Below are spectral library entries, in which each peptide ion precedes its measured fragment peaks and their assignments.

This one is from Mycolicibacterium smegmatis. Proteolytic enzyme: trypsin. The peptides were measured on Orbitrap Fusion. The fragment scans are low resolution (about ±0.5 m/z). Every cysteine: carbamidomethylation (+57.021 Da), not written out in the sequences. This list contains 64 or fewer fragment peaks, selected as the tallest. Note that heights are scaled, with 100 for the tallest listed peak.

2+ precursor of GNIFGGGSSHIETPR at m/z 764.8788
129.13; 34
130.17; 11
135.19; 12
154.97; 16
157.19; 12 [y1-H2O]
172.09; 93 [b2]
173.12; 21
175.15; 33 [y1]
225.16; 12
226.17; 25
229.07; 12
233.16; 11
240.14; 25
244.13; 21
246.18; 19
247.21; 18
257.19; 26 [a3]
272.16; 30 [y2]
285.18; 48 [b3]
296.10; 25
297.13; 14
323.23; 18
329.21; 12
359.28; 14
373.25; 29 [y3]
377.22; 13
387.24; 12
388.33; 12
402.25; 13
403.19; 18
420.31; 17 [y7²⁺]
446.34; 14
475.34; 15
500.37; 17
501.31; 34
502.38; 59 [y4]
504.37; 15
505.20; 17
520.68; 21
549.51; 46 [y11²⁺]
601.57; 18
614.30; 21
615.42; 32 [y5]
616.48; 16 [y5 isotope]
617.48; 37
619.34; 12
623.05; 63 [y12²⁺]
701.42; 13
725.84; 13
747.47; 30
756.15; 18 [p-H2O²⁺]
876.49; 13
1040.58; 22 [y10]
1041.45; 16 [y10 isotope]
1047.22; 12
1080.54; 11 [y11-NH3]
1097.58; 100 [y11]
1098.55; 82 [y11 isotope]
1099.39; 21
1233.75; 29
1234.78; 16
1244.68; 51 [y12]
1245.70; 43 [y12 isotope]
1246.70; 16
Probability: 99%

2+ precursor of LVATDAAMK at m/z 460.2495
129.13; 21 [y1-H2O]
130.14; 11
143.10; 5
147.10; 22 [y1]
149.11; 6
150.10; 5
155.14; 5
157.06; 7
158.03; 8
171.14; 6
173.11; 9
175.12; 23
183.13; 21
185.16; 98 [a2]
186.07; 7
187.13; 21
199.22; 23
201.18; 31
202.15; 5
213.20; 27 [b2]
216.10; 24
217.21; 5
221.15; 7
222.15; 8
225.08; 12
226.09; 9
227.17; 18
229.19; 35
230.05; 7
232.04; 8
234.21; 71
239.18; 7
244.20; 5
246.15; 100
247.13; 13
278.17; 20 [y2]
288.14; 17
299.97; 9
312.21; 11
347.23; 27
349.18; 16 [y3]
359.19; 25
361.26; 22
385.30; 8 [b4]
412.24; 8
420.32; 16 [y4]
430.32; 22
442.31; 6
476.30; 35
477.30; 6
535.24; 16 [y5]
589.40; 23
590.37; 5
636.38; 11 [y6]
637.34; 6 [y6 isotope]
646.32; 5
689.41; 7 [y7-H2O]
690.37; 35 [y7-NH3]
691.37; 14 [y7-NH3 isotope]
707.36; 55 [y7]
708.36; 13 [y7 isotope]
787.43; 14
805.45; 24
806.41; 22 [y8]
Probability: 99%